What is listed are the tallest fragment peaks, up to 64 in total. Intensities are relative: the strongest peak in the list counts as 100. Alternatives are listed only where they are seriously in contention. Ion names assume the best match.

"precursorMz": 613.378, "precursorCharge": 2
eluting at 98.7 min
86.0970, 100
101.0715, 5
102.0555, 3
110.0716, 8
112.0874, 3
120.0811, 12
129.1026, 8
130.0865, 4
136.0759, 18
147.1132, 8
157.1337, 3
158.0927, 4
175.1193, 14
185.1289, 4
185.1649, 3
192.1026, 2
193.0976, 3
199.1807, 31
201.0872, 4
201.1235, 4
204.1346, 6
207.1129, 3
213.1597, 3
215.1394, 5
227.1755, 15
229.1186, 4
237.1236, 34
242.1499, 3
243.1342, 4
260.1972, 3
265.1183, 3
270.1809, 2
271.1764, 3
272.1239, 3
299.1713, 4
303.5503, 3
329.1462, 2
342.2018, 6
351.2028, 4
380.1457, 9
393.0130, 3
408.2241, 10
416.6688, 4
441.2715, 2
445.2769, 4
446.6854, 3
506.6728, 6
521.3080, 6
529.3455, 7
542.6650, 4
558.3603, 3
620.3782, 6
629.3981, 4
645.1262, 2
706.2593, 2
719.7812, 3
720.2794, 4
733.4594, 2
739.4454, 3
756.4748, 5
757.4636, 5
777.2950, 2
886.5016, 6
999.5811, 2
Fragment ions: imm L/I at 86.0970; imm Q at 101.0715; imm E at 102.0555; y1-H2O at 129.1026; y1-NH3 at 130.0865; y1 at 147.1132; int(AI-CO) at 157.1337; int(AI) at 185.1289; a2 at 199.1807; int(IE-CO) at 215.1394; b2 at 227.1755; int(IE) at 243.1342; y2 at 260.1972; int(AIN) at 299.1713; int(EQA) at 329.1462; y4 at 445.2769; y5 at 558.3603; y6 at 629.3981; y7 at 757.4636; y8 at 886.5016; y9 at 999.5811
Best hit: LLIEQAINALK
Reliability: very high, 98%
Other candidates: -
Mods: none
Molecular formula: C56H100N14O16
Calculated mass: 1224.7442 Da
Bonds covered: 8 of 10
Observed mass: 1224.741 Da
Termini: one end was not made by the enzyme
Order not shown by the fragments: N8-A9

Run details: Derived from Staphylococcus aureus. Experimental condition: strain: SA191REV (sequence type 239); material: cells; medium: LB. For digestion, trypsin was used. These spectra were measured on Q Exactive HF.